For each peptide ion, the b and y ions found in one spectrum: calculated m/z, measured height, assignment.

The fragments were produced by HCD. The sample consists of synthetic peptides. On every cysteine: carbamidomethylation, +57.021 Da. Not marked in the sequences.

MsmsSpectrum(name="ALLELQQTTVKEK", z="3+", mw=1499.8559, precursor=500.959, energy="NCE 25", productMz=[185.128, 276.155, 298.213, 404.250, 481.269, 537.811, 602.333, 604.366, 658.875, 705.414, 715.417, 833.473, 961.531, 1074.615], ab=[15, 1, 2, 1, 3, 18, 27, 2, 100, 3, 5, 3, 2, 2], assignment=["b2", "y2", "b3", "y3", "y8++", "y9++", "y10++", "y5", "y11++", "y6", "y12++", "y7", "y8", "y9"])

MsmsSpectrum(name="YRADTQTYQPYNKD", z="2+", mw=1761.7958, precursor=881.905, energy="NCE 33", productMz=[262.140, 320.172, 376.183, 391.209, 418.698, 500.230, 506.236, 539.246, 564.259, 607.283, 612.786, 636.299, 735.342, 836.390, 927.421, 999.453, 1127.512, 1257.575, 1387.628, 1501.671], ab=[19, 3, 20, 2, 2, 2, 16, 4, 4, 3, 2, 49, 8, 13, 3, 24, 100, 3, 16, 10], assignment=["y2", "b2", "y3", "b3", "b7++", "b8++", "b4", "y4", "b9++", "b5", "b10++", "y5", "b6", "b7", "y7", "b8", "b9", "y10", "b11", "b12"])

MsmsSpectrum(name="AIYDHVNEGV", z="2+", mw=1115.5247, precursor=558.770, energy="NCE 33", productMz=[118.086, 175.108, 185.128, 600.278, 654.321, 699.346, 813.389, 932.411, 942.432, 999.453], ab=[63, 67, 100, 45, 19, 50, 42, 76, 32, 46], assignment=["y1", "y2", "b2", "b5", "y6", "b6", "b7", "y8", "b8", "b9"])

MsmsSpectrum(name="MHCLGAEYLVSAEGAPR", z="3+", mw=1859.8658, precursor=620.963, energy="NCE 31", productMz=[175.119, 269.107, 272.172, 300.125, 343.209, 344.175, 400.165, 400.230, 429.137, 481.697, 529.273, 538.239, 587.773, 600.310, 670.280, 687.342, 759.839, 786.410, 799.323, 865.420, 899.495, 962.386, 1075.470, 1174.538], ab=[6, 5, 9, 6, 5, 4, 5, 43, 5, 15, 36, 10, 4, 29, 12, 100, 6, 47, 36, 5, 9, 53, 29, 4], assignment=["y1", "b2", "y2", "b5++", "y3", "y7++", "b7++", "y4", "b3", "b8++", "y5", "b9++", "b10++", "y6", "b6", "y7", "b14++", "y8", "b7", "y16++", "y9", "b8", "b9", "b10"])

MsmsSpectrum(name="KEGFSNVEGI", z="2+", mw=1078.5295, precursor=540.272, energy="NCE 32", productMz=[132.102, 189.123, 258.145, 315.166, 318.166, 381.693, 417.234, 446.214, 462.235, 549.267, 663.310, 762.378, 891.421, 948.442], ab=[68, 100, 7, 4, 9, 3, 2, 2, 9, 7, 39, 51, 37, 20], assignment=["y1", "y2", "b2", "b3", "y3", "b7++", "y4", "b8++", "b4", "b5", "b6", "b7", "b8", "b9"])

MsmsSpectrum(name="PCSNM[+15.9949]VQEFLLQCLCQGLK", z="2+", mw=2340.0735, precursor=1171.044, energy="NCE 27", productMz=[258.091, 317.218, 345.123, 445.277, 459.166, 605.308, 606.201, 705.269, 718.392, 833.328, 878.422, 962.371, 1006.481, 1109.439, 1119.565, 1222.523, 1232.649, 1335.607, 1379.717, 1463.666, 1508.760, 1636.819, 1735.887], ab=[22, 28, 9, 19, 22, 38, 25, 44, 19, 34, 66, 28, 91, 31, 100, 41, 66, 34, 62, 22, 50, 62, 19], assignment=["b2", "y3", "b3", "y4", "b4", "y5", "b5", "b6", "y6", "b7", "y7", "b8", "y8", "b9", "y9", "b10", "y10", "b11", "y11", "b12", "y12", "y13", "y14"])